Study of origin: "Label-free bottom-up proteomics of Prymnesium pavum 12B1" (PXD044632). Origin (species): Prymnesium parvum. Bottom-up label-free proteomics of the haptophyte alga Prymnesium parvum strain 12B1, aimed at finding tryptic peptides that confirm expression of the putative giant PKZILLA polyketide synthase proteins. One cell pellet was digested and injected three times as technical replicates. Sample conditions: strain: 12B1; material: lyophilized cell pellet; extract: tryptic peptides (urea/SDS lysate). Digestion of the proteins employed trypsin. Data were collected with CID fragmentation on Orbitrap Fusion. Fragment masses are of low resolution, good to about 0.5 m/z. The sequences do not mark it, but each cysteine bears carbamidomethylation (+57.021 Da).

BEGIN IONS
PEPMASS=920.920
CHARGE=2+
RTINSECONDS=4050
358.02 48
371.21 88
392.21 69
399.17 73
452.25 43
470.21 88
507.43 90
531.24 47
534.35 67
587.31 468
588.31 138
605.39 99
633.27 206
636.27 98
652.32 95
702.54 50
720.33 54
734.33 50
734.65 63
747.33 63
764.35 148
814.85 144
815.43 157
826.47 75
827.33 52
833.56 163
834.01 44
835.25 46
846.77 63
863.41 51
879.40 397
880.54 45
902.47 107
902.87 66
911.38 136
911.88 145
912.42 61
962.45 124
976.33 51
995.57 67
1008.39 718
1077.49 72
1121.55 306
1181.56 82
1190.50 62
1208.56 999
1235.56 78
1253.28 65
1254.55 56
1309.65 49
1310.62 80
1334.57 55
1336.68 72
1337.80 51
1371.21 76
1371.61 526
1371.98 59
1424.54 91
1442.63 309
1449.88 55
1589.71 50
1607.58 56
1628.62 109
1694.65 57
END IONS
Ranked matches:
1. VLGEAYSLEDQEDSASK (99%)
Elemental formula: C77H121N19O33 | Share of listed intensity explained: 68% | Bonds covered: 13 of 16 | Species: Prymnesium parvum | Precursor neutral mass: 1839.825 Da | Residues the ladder does not order: V1-L2, G3-E4, S14-A15
Fragment annotation:
392.21	y4
507.43	y5
636.27	y6
764.35	y7
879.40	y8
1008.39	y9
1121.55	y10
1208.56	y11
1371.61	y12
1442.63	y13
1628.62	y15
814.85	y15²⁺
399.17	b4
470.21	b5
633.27	b6
720.33	b7
833.56	b8
962.45	b9
1077.49	b10
1334.57	b12
1607.58	b15
1694.65	b16
747.33	y7-NH3
1190.50	y11-H2O
1424.54	y13-H2O
452.25	b5-H2O
815.43	b8-H2O
1589.71	b15-H2O
371.21	a4
911.88	p-H2O²⁺
880.54	y8 M+1